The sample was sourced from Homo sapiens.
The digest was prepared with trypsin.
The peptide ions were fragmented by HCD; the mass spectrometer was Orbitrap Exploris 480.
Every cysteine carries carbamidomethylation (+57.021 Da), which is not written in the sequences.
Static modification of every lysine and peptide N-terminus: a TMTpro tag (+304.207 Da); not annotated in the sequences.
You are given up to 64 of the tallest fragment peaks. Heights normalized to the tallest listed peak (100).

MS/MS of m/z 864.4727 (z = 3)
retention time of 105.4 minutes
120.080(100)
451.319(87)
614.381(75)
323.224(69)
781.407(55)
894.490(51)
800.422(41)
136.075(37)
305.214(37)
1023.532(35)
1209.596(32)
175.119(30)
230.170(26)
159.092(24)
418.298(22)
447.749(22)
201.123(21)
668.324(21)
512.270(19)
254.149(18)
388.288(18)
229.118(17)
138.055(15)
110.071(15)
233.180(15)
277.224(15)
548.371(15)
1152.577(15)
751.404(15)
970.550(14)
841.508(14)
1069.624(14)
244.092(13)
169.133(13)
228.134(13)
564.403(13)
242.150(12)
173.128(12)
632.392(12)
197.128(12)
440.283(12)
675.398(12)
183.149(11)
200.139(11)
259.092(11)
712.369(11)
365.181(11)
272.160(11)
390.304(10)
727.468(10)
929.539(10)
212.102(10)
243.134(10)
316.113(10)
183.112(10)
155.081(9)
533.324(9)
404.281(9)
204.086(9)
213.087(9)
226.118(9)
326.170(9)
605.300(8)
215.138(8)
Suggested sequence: M(+15.99)TDLLEEGITVVENIYK, 99%
PTMs: oxidation on M1; Calculated monoisotopic mass: 2590.4061 Da; Error: -3.8 ppm; Intensity explained: 40%; Bond coverage: 12 of 16; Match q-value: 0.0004; Protein's organism: Homo sapiens
Annotated peaks: 451.319 -> y1, 614.381 -> y2, 727.468 -> y3, 841.508 -> y4, 970.550 -> y5, 1069.624 -> y6, 668.324 -> b3, 781.407 -> b4, 894.490 -> b5, 1023.532 -> b6, 1152.577 -> b7, 1209.596 -> b8, 254.149 -> int GIT-18, 272.160 -> int GIT, 316.113 -> int EEG, 136.075 -> imm(Y), 305.214 -> cleaved tag